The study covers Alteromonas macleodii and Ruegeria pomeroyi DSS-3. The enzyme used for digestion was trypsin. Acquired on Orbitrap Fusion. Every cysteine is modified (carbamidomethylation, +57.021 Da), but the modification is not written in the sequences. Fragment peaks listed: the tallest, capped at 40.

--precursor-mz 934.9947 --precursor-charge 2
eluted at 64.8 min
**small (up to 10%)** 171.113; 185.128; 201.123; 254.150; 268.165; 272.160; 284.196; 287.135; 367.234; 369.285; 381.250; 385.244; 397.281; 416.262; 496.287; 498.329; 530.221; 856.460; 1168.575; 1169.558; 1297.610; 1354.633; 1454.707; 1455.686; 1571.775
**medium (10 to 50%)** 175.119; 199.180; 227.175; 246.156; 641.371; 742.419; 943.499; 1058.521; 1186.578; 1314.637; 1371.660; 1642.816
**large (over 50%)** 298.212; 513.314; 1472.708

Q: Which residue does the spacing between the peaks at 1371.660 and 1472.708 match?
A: The residue matching the gap of 101.048 is threonine (T), residue mass 101.048.

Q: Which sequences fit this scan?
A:
- IIAVTGQQDSNTQPGLAR, very strong, 99%

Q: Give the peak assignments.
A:
175.119	y1
246.156	y2
416.262	y4
513.314	y5
641.371	y6
742.419	y7
856.460	y8
943.499	y9
1058.521	y10
1186.578	y11
1314.637	y12
1371.660	y13
1472.708	y14
1571.775	y15
1642.816	y16
227.175	b2
298.212	b3
397.281	b4
498.329	b5
496.287	y5-NH3
1168.575	y11-H2O
1169.558	y11-NH3
1297.610	y12-NH3
1354.633	y13-NH3
1454.707	y14-H2O
1455.686	y14-NH3
199.180	a2
369.285	a4
171.113	internal-AV
185.128	internal-IA
201.123	internal-VT
254.150	internal-AVT-H2O
268.165	internal-PGL
272.160	internal-AVT
284.196	internal-IAV
287.135	internal-TGQ
385.244	internal-IAVT